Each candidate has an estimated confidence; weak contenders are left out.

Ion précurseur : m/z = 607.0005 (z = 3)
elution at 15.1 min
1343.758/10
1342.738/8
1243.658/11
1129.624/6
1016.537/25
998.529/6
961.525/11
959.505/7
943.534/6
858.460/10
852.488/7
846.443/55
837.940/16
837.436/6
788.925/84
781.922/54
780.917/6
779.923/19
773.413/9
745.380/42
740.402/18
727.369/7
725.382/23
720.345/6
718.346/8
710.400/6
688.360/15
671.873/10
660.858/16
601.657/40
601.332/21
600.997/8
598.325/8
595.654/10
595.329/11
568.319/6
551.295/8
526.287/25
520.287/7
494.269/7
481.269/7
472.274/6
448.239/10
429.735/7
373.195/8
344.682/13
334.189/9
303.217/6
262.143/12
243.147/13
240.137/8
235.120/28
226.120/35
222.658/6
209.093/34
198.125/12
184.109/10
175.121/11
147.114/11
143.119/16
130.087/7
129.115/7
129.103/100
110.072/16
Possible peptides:
1. NKPHVNIGTIGHID[Dehydrated]HGK: 0.85
Modified residues: dehydration on D14
Molecular formula: C80H127N27O22
Calculated monoisotopic mass: 1817.9649 Da
Error: +8.1 ppm
Share of listed intensity explained: 55%
Cleavages seen: 12 of 16
From protein: Elongation factor Tu (tuf, A0A4P6HN18)
Position in protein: 9-25
Measured neutral mass: 1817.980 Da
Residues whose order the peaks leave open: N1-K2, I13-G16
Fragment ions:
Imm-H: 110.072
y1-H2O: 129.103
y1-NH3: 130.087
y1: 147.114
b2-NH3: 226.120
b2: 243.147
internal PHV: 334.189
y6 2+: 344.682
y7 2+: 373.195
y8 2+: 429.735
b9 2+: 481.269
y15 3+: 526.287
y5: 551.295
parent-H2O 3+: 600.997
parent-NH3 3+: 601.332
y13 2+: 671.873
y6: 688.360
y7-H2O: 727.369
y14 2+: 740.402
y7: 745.380
y15-H2O 2+: 779.923
y15 2+: 788.925
y8: 858.460
b9-H2O: 943.534
y9: 959.505
b9: 961.525
y10-H2O: 998.529
y10: 1016.537
y11: 1129.624
y12: 1243.658
y13: 1342.738

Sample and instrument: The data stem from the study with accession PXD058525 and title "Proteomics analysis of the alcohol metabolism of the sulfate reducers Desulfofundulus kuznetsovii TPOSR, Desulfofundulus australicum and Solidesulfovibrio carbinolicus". Sample details: material: cells; genotype: wild type; treatment: electron donor: methanol; dose: 20 mM; medium: sulfate basal medium with cobalt and vitamin B12; time: mid-exponential phase. Proteins were digested with trypsin. The instrument in this experiment was Orbitrap Exploris 480; ions were fragmented by HCD.